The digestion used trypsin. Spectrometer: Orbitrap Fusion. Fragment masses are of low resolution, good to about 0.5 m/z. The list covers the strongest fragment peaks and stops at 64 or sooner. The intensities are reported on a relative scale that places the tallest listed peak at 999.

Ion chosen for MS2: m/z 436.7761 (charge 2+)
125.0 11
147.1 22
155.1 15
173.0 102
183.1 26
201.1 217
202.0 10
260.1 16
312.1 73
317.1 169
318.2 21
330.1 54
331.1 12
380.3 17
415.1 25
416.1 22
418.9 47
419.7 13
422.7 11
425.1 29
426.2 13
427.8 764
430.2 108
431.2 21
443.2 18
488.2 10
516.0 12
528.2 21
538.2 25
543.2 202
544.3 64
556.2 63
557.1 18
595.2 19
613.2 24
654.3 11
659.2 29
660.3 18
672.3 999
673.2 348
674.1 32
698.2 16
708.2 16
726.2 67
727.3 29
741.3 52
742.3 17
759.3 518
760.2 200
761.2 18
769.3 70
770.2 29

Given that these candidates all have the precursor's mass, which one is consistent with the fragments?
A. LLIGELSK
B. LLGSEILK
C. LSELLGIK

LSELLGIK, choice C.

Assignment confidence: high, 99%
Fragment ions:
- y6, 672.3
- precursor-H2O^2, 427.8
- y7, 759.3
- y6+i, 673.2
- b2, 201.1
- y5, 543.2
- y7+i, 760.2
- y3, 317.1
- y4, 430.2
- a2, 173.0
- b3-H2O, 312.1
- b7, 726.2
- y5+i, 544.3
- b5, 556.2
- b3, 330.1
- y7-H2O, 741.3
- b7+i, 727.3
- b4-H2O, 425.1
- b2-H2O, 183.1
- a4, 415.1
- b5-H2O, 538.2
- b6, 613.2
- y1, 147.1
- y4+i, 431.2
- a5, 528.2
- b5+i, 557.1